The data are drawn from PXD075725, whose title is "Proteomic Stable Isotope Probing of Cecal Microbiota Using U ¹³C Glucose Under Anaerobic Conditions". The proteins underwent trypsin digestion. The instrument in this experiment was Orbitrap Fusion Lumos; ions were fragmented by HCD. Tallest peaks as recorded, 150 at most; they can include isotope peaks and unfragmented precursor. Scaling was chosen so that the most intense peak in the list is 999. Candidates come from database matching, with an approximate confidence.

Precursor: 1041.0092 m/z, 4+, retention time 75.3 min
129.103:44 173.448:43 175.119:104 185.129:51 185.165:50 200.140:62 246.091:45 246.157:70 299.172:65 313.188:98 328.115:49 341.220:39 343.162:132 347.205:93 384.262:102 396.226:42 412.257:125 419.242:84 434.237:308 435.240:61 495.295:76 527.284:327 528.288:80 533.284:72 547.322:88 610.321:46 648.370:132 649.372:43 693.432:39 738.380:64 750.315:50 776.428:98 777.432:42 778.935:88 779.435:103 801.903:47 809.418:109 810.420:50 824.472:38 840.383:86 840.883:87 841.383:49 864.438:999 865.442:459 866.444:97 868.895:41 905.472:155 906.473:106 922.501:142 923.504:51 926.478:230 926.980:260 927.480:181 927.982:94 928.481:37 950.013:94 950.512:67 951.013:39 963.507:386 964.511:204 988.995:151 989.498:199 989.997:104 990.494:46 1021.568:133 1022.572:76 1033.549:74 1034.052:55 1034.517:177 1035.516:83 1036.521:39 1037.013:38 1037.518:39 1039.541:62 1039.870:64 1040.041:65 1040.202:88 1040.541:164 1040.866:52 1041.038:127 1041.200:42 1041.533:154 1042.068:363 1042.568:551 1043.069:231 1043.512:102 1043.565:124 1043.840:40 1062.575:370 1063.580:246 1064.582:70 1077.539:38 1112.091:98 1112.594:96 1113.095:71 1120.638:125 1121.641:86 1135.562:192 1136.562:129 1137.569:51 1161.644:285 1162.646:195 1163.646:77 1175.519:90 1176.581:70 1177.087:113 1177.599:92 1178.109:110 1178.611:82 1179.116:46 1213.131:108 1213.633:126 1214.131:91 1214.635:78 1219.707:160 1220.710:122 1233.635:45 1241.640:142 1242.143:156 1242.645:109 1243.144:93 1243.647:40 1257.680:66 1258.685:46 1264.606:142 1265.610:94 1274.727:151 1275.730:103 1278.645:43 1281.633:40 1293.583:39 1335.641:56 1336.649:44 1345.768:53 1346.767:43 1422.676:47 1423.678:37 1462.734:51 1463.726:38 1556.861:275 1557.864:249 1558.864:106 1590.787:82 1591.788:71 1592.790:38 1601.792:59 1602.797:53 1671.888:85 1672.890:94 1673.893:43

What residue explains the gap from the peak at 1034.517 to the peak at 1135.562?
Peak-to-peak difference 101.045; matches threonine (T), residue mass 101.048.

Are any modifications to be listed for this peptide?
Yes. On the peptide: carbamidomethylation on C25.

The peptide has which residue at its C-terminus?
Arginine (R)

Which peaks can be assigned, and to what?
175.119 y1 +R
246.157 y2 +A
347.205 y3 +T
434.237 y4 +S
547.322 y5 +L
648.370 y6 +T
776.428 y7 +Q
905.472 y8 +E
1034.517 y9 +E
1135.562 y10 +T
1264.606 y11 +E
1335.641 y12 +A
1422.676 y13 +S
840.383 y15²⁺ +PC(+57.02)
868.895 y16²⁺ +G
246.091 b2 +MN
750.315 b6
1601.792 b14
1112.091 b20²⁺
1213.131 b22²⁺ +MA
1241.640 b23²⁺ +G
313.188 internal-PSK
435.240 y4 13C
649.372 y6 13C
777.432 y7 13C
840.883 y15²⁺ 13C
841.383 y15²⁺ 13C2
906.473 y8 13C
1035.516 y9 13C
1036.521 y9 13C2
1037.518 y9 13C3
1112.594 b20²⁺ 13C
1113.095 b20²⁺ 13C2
1136.562 y10 13C
1137.569 y10 13C2
1213.633 b22²⁺ 13C
1214.131 b22²⁺ 13C2
1214.635 b22²⁺ 13C3
1242.143 b23²⁺ 13C
1242.645 b23²⁺ 13C2
1243.144 b23²⁺ 13C3
1265.610 y11 13C
1336.649 y12 13C
1423.678 y13 13C
1602.797 b14 13C

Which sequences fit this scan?
MNFEDLKPIVEGLDPSKPLVMAGPC(+57.02)SAETEEQTLSTAR - very high, 99%